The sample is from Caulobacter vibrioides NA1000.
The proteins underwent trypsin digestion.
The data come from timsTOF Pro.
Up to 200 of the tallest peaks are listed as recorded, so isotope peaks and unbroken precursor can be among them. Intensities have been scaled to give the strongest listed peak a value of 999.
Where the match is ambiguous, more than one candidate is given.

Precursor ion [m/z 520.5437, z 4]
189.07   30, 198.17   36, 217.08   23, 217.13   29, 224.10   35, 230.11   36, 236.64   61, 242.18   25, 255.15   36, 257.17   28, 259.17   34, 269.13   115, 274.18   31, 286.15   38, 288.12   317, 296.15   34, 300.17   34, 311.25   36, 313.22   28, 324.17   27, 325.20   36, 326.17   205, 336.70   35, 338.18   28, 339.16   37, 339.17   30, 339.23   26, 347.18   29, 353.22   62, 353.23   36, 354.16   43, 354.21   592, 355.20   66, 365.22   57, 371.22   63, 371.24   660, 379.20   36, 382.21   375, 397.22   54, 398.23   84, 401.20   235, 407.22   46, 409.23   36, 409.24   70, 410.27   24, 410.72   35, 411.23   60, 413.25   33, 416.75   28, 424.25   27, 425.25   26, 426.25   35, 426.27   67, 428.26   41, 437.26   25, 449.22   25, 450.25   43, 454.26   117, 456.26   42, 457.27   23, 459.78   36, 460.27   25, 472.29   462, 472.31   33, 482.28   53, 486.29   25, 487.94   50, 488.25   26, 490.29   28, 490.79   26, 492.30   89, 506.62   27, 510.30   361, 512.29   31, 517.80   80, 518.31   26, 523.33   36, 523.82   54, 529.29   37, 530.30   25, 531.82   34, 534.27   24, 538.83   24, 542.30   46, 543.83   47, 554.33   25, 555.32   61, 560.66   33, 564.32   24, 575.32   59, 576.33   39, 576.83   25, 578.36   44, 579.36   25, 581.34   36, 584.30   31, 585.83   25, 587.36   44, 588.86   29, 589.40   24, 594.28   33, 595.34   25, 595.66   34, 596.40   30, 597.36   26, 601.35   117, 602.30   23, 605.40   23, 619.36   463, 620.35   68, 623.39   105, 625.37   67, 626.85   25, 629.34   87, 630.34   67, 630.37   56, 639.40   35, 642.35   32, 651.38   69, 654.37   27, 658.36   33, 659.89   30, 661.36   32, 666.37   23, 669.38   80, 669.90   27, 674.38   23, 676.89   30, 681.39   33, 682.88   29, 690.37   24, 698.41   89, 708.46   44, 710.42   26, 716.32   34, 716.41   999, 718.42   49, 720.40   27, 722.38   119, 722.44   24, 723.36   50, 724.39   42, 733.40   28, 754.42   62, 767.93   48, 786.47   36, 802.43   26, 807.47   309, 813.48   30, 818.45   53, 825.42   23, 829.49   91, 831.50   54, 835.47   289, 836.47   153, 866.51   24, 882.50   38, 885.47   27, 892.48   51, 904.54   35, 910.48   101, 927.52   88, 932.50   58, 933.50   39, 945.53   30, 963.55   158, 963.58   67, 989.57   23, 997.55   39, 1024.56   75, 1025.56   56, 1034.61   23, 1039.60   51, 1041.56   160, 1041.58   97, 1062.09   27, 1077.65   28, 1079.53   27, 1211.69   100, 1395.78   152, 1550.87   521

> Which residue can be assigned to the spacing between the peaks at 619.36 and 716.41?
The match is proline (P): gap 97.05, residue mass 97.05.

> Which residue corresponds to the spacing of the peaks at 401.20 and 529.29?
The two peaks differ by 128.09; this matches lysine (K), residue mass 128.09.

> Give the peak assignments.
236.64  y4^2
242.18  internal-LK
269.13  internal-PGGG
274.18  y2
288.12  b3
326.17  internal-PDL
354.21  y3-17
371.24  y3
382.21  internal-PGGGI
401.20  b4
410.27  internal-ALKP
428.26  y11^3
454.26  internal-IKPD
472.29  y4
510.30  internal-PGGGIK
512.29  y9-18^2
529.29  b5
530.30  b5+i
542.30  internal-PFTPV
601.35  y5-18
619.36  y5
716.41  y6
722.38  b8-18
723.36  b8-17
829.49  y7
882.50  a10
892.48  b10-18
910.48  b10
1024.56  y9-17
1025.56  y9-17+i
1041.58  y9
1550.87  y15

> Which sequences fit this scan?
#1 SEALKPGGGIKPDLPFTPVR, 99%

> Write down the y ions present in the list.
y2, y3, y4, y5, y6, y7, y9, y11 and y15.

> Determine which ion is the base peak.
m/z 716.41: y6, the last 6 residues (PFTPVR), charge 1+.

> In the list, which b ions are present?
b3, b4, b5 and b10.